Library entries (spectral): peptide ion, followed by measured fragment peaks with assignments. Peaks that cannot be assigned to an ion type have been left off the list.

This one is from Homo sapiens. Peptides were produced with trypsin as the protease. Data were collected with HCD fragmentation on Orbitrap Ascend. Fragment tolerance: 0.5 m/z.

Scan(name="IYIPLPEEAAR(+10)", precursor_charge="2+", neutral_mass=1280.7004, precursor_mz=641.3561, peaks=[(136.06,8,"immonium Y"),(185.20,3,"y1"),(249.12,27,"a2"),(277.13,30,"b2"),(341.60,8,"y6^2+"),(390.16,3,"b3"),(446.80,3,"y8^2+"),(487.30,2,"b4"),(585.39,4,"y5"),(682.35,37,"y6"),(795.51,4,"y7"),(892.59,100,"y8"),(893.65,3,"y8 13C"),(1005.65,8,"y9"),(1168.59,3,"y10")])
Match confidence: 0.99

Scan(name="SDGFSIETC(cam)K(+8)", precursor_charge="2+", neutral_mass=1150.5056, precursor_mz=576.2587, peaks=[(120.05,37,"immonium F"),(175.14,24,"a2"),(185.07,39,"b2-18"),(202.98,30,"b2"),(260.01,41,"b3"),(315.16,24,"y2"),(379.14,21,"a4"),(416.21,36,"y3"),(527.17,23,"y4-18"),(545.27,48,"y4"),(567.41,14,"parent-18^2+"),(658.36,44,"y5"),(745.45,100,"y6"),(892.51,12,"y7"),(949.51,58,"y8")])
Match confidence: 0.99

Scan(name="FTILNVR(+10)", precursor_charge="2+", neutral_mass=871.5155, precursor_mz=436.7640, peaks=[(185.09,20,"y1"),(221.13,27,"a2"),(231.05,15,"b2-18"),(249.01,12,"b2"),(266.15,7,"y2-18"),(284.24,5,"y2"),(344.13,8,"b3-18"),(398.21,16,"y3"),(511.34,67,"y4"),(624.49,100,"y5"),(707.52,8,"y6-18"),(725.50,46,"y6")])
Match confidence: 0.99

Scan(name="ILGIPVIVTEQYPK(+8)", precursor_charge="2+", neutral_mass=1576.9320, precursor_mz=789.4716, peaks=[(136.06,6,"immonium Y"),(199.17,34,"a2"),(227.14,38,"b2"),(252.10,7,"y2"),(284.16,66,"b3"),(369.22,29,"a4"),(543.25,6,"y4"),(591.44,14,"y10^2+"),(773.49,13,"y6"),(872.47,14,"y7"),(985.53,23,"y8"),(1084.48,6,"y9"),(1181.65,100,"y10"),(1182.64,5,"y10 13C"),(1351.80,11,"y12")])
Match confidence: 0.99

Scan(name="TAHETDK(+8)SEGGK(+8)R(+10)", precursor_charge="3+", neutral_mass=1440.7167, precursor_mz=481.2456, peaks=[(144.97,12,"a2"),(184.99,20,"y1"),(394.25,40,"y7^2+"),(423.83,100,"y11^3+"),(435.19,43,"y4"),(502.20,20,"y9^2+"),(564.33,28,"y5"),(566.72,44,"y10^2+"),(635.42,14,"y11^2+"),(651.35,37,"y6"),(655.19,16,"b6"),(671.05,10,"y12^2+"),(1003.49,12,"y9")])
Match confidence: 0.99

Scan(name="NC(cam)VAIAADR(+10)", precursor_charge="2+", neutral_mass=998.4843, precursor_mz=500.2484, peaks=[(185.12,32,"y1"),(247.09,6,"a2"),(275.06,28,"b2"),(282.17,6,"y2-18"),(283.14,15,"y2-17"),(353.14,6,"y3-18"),(371.17,13,"y3"),(374.19,17,"b3"),(427.14,7,"b4-18"),(428.14,7,"b4-17"),(442.22,24,"y4"),(445.24,7,"b4"),(491.28,13,"parent-18^2+"),(555.34,34,"y5"),(558.36,6,"b5"),(626.39,100,"y6"),(627.48,12,"y6 13C"),(725.49,64,"y7"),(726.44,7,"y7 13C")])
Match confidence: 0.99